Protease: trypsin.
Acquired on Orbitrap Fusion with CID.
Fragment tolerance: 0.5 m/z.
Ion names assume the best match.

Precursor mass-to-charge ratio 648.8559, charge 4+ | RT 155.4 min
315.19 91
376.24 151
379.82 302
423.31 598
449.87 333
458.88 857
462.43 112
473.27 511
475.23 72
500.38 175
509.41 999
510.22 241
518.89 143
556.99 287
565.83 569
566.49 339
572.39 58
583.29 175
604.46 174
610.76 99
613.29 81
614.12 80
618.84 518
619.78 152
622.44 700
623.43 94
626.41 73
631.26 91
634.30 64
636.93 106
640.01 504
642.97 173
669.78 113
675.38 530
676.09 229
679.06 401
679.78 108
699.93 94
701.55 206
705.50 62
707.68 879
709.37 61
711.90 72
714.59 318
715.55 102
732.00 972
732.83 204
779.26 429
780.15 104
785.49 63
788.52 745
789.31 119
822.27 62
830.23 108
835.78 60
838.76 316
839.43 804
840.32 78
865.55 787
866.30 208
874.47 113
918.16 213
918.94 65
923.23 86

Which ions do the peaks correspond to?
315.19 = y3++, 376.24 = y1+, 458.88 = y6++, 473.27 = y2+, 509.41 = y7++, 618.84 = b9++, 622.44 = y9++, 675.38 = b10++, 679.06 = y10++, 701.55 = y17+++, 705.50 = y11-H2O++, 714.59 = y11++, 732.00 = b11++, 779.26 = y12++, 788.52 = b12++, 822.27 = b5+, 835.78 = y13++, 839.43 = b13++, 865.55 = b14-H2O++, 874.47 = b14++, 918.16 = b15++, 923.23 = b6+

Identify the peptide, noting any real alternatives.
1) [+229.1629]-TC[+57.0215]ESDTLEALLLTASERPK[+229.1629] (confident)

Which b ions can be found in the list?
b5, b6, b9, b10, b11, b12, b13, b14 and b15.

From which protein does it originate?
UDP-glucose:glycoprotein glucosyltransferase 1 (UGGT1, Q9NYU2), residues 158 to 176.